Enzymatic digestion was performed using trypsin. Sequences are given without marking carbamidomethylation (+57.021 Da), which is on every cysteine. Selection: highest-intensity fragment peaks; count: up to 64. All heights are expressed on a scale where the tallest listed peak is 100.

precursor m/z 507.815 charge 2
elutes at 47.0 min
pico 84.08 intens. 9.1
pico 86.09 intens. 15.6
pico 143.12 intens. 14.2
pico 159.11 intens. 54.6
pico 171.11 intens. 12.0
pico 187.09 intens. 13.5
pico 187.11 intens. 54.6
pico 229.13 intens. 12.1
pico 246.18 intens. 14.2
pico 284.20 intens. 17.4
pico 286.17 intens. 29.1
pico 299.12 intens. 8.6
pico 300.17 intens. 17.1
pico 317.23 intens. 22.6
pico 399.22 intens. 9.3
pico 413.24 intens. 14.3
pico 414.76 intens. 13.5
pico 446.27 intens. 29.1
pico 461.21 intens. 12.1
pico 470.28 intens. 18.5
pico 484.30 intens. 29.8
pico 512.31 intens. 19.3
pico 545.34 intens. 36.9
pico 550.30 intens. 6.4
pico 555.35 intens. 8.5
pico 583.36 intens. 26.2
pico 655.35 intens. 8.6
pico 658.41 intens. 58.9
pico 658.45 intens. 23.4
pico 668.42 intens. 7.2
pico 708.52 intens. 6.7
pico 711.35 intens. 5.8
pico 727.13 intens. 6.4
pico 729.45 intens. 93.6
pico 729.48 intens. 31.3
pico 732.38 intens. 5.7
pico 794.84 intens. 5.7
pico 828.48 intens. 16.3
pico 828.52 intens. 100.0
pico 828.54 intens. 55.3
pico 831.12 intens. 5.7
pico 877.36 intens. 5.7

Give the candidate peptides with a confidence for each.
SVVAIVEAVK [confident]

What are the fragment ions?
Imm-L/I 86.09 | internal VA-28 143.12 | a2 159.11 | internal VA 171.11 | b2 187.11 | y2 246.18 | internal VAI 284.20 | b3 286.17 | y3 317.23 | internal AIVE 413.24 | y8^2 414.76 | y4 446.27 | b5 470.28 | y5 545.34 | y6 658.41 | y7 729.45 | y8 828.52